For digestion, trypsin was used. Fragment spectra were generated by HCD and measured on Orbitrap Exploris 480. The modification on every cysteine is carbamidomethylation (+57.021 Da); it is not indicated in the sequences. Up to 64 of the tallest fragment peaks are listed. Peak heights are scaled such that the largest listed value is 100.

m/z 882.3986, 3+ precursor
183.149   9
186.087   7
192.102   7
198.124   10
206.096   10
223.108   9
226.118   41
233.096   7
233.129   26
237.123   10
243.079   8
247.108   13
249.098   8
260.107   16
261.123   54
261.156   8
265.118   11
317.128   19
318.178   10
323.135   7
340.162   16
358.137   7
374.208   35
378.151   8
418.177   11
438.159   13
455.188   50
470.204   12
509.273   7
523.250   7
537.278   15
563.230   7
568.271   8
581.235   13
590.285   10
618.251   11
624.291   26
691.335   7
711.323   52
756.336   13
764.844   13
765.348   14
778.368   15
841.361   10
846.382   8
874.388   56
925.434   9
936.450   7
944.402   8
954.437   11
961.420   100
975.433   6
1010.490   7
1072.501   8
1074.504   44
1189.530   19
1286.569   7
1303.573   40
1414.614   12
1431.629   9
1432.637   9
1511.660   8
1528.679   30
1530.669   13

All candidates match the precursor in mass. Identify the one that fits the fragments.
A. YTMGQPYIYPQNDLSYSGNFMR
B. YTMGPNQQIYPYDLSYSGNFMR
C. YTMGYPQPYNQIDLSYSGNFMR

A, which is YTMGQPYIYPQNDLSYSGNFMR. Ion types: b and y; matched: 15 for A, 7 for B and 8 for C.

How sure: very strong, 99%
Ion assignments:
| m/z | ion |
|---|---|
| 186.087 | int. GQ |
| 198.124 | int. QP-28 |
| 226.118 | int. QP |
| 233.096 | int. TM |
| 233.129 | int. PY-28 |
| 237.123 | a2 |
| 247.108 | b2-18 |
| 261.123 | int. PY |
| 265.118 | b2 |
| 317.128 | int. MGQ |
| 340.162 | int. PQN |
| 358.137 | int. QND |
| 374.208 | int. PYI |
| 378.151 | b3-18 |
| 418.177 | int. TMGQ |
| 455.188 | int. PQND |
| 563.230 | b5-18 |
| 568.271 | int. PQNDL |
| 581.235 | b5 |
| 624.291 | y5 |
| 711.323 | y6 |
| 756.336 | y13-17^2 |
| 764.844 | y13^2 |
| 765.348 | y13^2 13C |
| 841.361 | b7 |
| 846.382 | y14^2 |
| 874.388 | y7 |
| 954.437 | b8 |
| 961.420 | y8 |
| 1074.504 | y9 |
| 1189.530 | y10 |
| 1303.573 | y11 |
| 1414.614 | y12-17 |
| 1431.629 | y12 |
| 1432.637 | y12 13C |
| 1511.660 | y13-17 |
| 1528.679 | y13 |